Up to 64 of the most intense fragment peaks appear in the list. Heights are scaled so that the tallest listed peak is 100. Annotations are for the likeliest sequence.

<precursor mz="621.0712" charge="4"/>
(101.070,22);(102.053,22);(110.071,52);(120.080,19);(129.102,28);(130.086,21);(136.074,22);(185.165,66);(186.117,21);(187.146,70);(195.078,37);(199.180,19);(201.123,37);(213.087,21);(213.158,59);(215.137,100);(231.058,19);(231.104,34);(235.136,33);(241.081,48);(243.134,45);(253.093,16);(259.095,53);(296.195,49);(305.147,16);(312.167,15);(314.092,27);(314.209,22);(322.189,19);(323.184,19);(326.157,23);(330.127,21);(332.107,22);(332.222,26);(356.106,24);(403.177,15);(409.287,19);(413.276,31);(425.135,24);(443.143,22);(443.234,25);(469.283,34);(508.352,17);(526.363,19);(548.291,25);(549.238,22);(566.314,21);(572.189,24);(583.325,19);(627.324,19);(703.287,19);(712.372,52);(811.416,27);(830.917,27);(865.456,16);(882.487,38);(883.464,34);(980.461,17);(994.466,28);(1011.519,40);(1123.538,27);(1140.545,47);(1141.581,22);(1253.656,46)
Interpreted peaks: imm. E (102.053), imm. H (110.071), y1-H2O (129.102), y1-NH3 (130.086), a2 (185.165), b2 (213.158), int. HGK (323.184), int. EEA (330.127), int. DDT (332.107), b4 (413.276), y4 (469.283), b5-H2O (508.352), b5 (526.363), y5-NH3 (566.314), y5 (583.325), y11 2+ (627.324), y6 (712.372), y8-NH3 (865.456), y8 (882.487), y9 (1011.519), y10-NH3 (1123.538), y10 (1140.545), y11 (1253.656)
Call: VLVTIEEDDTILEEAVENHGKK
Confidence: probable, 90%
Precursor mass error: -3.6 ppm | Matched intensity: 38% | Cleavages seen: 10 of 21 | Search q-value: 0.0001 | Species: Oryctolagus cuniculus | Residues whose order the peaks leave open: V1-L2, V3-T4, E6-I11, A15-V16, H19-K22

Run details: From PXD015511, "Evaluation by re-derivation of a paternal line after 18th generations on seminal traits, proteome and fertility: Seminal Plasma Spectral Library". Species sampled: Oryctolagus cuniculus. Pooled seminal plasma was resolved by 1D SDS-PAGE into 5 slices, in-gel trypsin digested, and analysed by nano-LC (C18, 30 min gradient) on a TripleTOF 5600 in data-dependent acquisition for a spectral library. Conditions of this sample: strain: paternal line R; material: seminal plasma; extract: 1D SDS-PAGE gel slices, in-gel trypsin digest. Proteolysis: trypsin. Instrument used: TripleTOF 5600.